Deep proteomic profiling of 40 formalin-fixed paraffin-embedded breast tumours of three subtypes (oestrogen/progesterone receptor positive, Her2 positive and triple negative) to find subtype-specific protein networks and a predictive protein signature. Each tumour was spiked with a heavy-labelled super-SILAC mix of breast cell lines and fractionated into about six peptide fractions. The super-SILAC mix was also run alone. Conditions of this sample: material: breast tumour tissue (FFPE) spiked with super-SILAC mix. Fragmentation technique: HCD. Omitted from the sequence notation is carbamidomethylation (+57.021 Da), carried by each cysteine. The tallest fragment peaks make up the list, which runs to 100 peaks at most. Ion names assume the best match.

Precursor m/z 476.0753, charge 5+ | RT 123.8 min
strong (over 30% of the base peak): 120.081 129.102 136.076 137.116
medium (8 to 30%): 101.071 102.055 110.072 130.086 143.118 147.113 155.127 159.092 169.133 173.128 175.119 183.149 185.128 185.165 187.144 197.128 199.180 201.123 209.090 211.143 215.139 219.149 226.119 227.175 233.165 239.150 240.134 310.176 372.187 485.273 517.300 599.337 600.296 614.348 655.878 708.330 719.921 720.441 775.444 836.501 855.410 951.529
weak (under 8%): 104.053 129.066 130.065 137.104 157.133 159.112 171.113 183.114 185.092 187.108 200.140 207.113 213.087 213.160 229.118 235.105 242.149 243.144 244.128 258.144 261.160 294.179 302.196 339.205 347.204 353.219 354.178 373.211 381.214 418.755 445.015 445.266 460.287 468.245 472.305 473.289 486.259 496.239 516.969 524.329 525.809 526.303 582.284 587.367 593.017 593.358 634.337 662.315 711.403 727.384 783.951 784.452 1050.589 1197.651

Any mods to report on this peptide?
Modifications to report: none.

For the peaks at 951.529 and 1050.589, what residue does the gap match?
The gap equals 99.060 and corresponds to valine (V), which has a residue mass of 99.068.

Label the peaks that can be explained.
120.081 [imm F]; 129.102 [y1-18]; 136.076 [imm Y]; 147.113 [y1]; 102.055 [imm E]; 599.337 [y9^2+]; 130.086 [y1-17]; 655.878 [y10^2+]; 951.529 [y7]; 372.187 [b3]; 226.119 [b2-17]; 600.296 [b5]; 101.071 [imm Q]; 836.501 [y6]; 775.444 [y12-17^2+]; 310.176 [y2]; 485.273 [b4]; 719.921 [y11^2+]; 243.144 [b2]; 418.755 [y6^2+]; 1050.589 [y8]; 525.809 [y8^2+]; 1197.651 [y9]; 593.017 [y14^3+]; 711.403 [y11-17^2+]; 339.205 [int(PIQ)]; 784.452 [y12^2+ iso1]; 486.259 [int(KELD)]; 783.951 [y12^2+]; 354.178 [b3-18]; 582.284 [b5-18]; 468.245 [b4-17]

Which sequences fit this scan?
NKELDPIQKLFVDKIREYK
Match probability: 0.99

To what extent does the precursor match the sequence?
Error in ppm: +7.9 (calculated m/z 476.0715).

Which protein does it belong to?
ATP synthase peripheral stalk subunit F6, mitochondrial (ATP5PF, P18859), residues 33 to 51.

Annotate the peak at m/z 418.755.
At m/z 418.755 the ion is y6^2+, which denotes the last 6 residues (KIREYK), charge 2+.